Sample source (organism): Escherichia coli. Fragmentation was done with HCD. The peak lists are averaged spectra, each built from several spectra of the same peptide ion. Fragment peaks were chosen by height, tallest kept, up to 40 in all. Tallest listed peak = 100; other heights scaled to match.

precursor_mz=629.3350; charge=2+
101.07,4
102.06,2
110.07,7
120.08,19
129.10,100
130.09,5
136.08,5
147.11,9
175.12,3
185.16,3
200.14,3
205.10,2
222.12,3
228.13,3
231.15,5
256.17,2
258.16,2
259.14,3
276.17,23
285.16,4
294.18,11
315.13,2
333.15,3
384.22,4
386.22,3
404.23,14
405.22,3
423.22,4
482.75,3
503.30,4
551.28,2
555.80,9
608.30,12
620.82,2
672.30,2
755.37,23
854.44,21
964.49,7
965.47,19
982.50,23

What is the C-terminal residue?
Lysine, K.

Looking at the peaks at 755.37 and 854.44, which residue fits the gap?
Here the gap is 99.07, a match for valine (V) with its residue mass of 99.07.

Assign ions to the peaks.
101.07 = imm. Q | 102.06 = imm. E | 120.08 = imm. F | 129.10 = y1-H2O | 130.09 = y1-NH3 | 147.11 = y1 | 200.14 = QV-CO internal | 205.10 = FG internal | 228.13 = QV internal | 258.16 = b2-H2O | 259.14 = b2-NH3 | 276.17 = b2 | 294.18 = y2 | 315.13 = GQE internal | 333.15 = FGQ internal | 386.22 = b3-H2O | 404.23 = b3 | 405.22 = y3-H2O | 423.22 = y3 | 482.75 = b8 2+ | 503.30 = b4 | 551.28 = y4 | 555.80 = y9 2+ | 608.30 = y5 | 620.82 = parent-NH3 2+ | 755.37 = y6 | 854.44 = y7 | 964.49 = b8 | 965.47 = y8-NH3 | 982.50 = y8

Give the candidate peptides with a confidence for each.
{"FKQVFGQEFK": 0.99}

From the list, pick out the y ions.
y1, y2, y3, y4, y5, y6, y7, y8 and y9.

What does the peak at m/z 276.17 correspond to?
That peak, m/z 276.17, is b2: the first 2 residues (FK), charge 1+.

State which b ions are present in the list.
b2, b3, b4 and b8.